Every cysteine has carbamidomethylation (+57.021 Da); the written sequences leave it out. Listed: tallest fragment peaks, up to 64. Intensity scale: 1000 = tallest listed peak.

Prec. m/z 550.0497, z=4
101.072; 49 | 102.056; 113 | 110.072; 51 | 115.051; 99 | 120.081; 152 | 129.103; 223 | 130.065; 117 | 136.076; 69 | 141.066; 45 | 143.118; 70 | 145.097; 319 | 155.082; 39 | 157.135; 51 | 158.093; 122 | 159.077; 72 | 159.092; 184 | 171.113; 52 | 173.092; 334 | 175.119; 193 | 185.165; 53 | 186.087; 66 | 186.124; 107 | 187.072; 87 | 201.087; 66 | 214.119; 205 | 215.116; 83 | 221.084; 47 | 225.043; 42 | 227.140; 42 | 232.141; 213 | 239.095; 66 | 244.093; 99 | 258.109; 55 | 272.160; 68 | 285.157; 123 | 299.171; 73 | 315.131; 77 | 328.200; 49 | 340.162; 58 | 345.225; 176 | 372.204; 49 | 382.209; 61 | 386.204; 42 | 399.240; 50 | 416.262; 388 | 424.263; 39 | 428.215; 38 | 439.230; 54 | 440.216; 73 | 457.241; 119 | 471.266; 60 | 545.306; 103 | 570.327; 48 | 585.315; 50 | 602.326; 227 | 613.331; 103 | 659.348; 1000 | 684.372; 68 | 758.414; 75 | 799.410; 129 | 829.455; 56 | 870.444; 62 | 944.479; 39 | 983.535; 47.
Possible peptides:
* TAVNALWGKVNVDAVGGEALGR | firm, 99%
Theoretical neutral mass: 2196.1651 Da; Bond coverage: 16 of 21; Protein match: Hemoglobin subunit delta (HBD, P02042); Organism: Homo sapiens; Precursor neutral mass: 2196.170 Da; Order taken from the database: T1-A2, W7-K9, V10-V12
Peak annotations:
ion	m/z
y1	175.119
y2	232.141
y3	345.225
y4	416.262
y5	545.306
y6	602.326
y7	659.348
y8	758.414
y9	829.455
y10	944.479
b2	173.092
b3	272.160
b4	386.204
b5	457.241
b6	570.327
b9^2	471.266
y1-17	158.093
y2-17	215.116
y3-17	328.200
y4-17	399.240
y14-17^2	684.372
b2-18	155.082
b5-18	439.230
b5-17	440.216
a2	145.097
int GG	115.051
int AV-28	143.118
int DA-28	159.077
int AV	171.113
int NA	186.087
int GK	186.124
int DA	187.072
int EA	201.087
int VN	214.119
int GGE	244.093
int GEA	258.109
int AVN	285.157
int NAL	299.171
int GGEA	315.131
int WGK	372.204
int VNVD	428.215
imm. E	102.056
imm. W	159.092

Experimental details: The origin of the sample is Homo sapiens. Recorded for this sample: material: peripheral blood mononuclear cells; treatment: inflammatory stimulation; extract: cytoplasmic protein fraction; method: Q Exactive, shotgun LC-MS/MS. Enzymatic digestion was performed using trypsin. Method used for fragmentation: HCD.